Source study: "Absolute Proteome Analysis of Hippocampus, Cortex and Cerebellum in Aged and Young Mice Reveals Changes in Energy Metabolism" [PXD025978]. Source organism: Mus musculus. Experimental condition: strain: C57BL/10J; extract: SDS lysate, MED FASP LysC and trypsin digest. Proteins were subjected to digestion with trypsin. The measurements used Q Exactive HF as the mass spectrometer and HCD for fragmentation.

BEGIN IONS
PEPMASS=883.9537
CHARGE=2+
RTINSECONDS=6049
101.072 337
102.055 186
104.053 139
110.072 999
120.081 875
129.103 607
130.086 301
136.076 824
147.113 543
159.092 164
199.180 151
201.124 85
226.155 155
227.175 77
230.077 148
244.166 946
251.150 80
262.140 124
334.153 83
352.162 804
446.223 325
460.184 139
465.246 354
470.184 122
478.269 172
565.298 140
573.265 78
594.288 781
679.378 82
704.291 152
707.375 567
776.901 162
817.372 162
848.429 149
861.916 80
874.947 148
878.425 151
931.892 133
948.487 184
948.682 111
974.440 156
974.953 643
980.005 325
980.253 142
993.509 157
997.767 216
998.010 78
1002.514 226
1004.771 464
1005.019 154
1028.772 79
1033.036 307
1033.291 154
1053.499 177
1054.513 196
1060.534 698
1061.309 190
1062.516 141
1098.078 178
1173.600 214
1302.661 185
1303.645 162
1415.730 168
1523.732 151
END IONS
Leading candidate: DVHLEIPDAADSFIPK (prob. 0.90)
Mods: none
Precursor error: +2.4 ppm
Share of listed intensity explained: 52%
Cleavages seen: 7 of 15
Protein's organism: Mus musculus
Observed mass: 1765.893 Da
What each peak is: 102.06 (imm. E), 110.07 (imm. H), 120.08 (imm. F), 129.10 (y1-H2O), 130.09 (y1-NH3), 147.11 (y1), 226.16 (y2-H2O), 244.17 (y2), 251.15 (internal HL), 334.15 (b3-H2O), 352.16 (b3), 465.25 (b4), 594.29 (b5), 679.38 (a6), 707.38 (b6), 776.90 (y14++), 874.95 (prec-H2O++), 1060.53 (y10), 1173.60 (y11), 1302.66 (y12), 1415.73 (y13), 1523.73 (b14)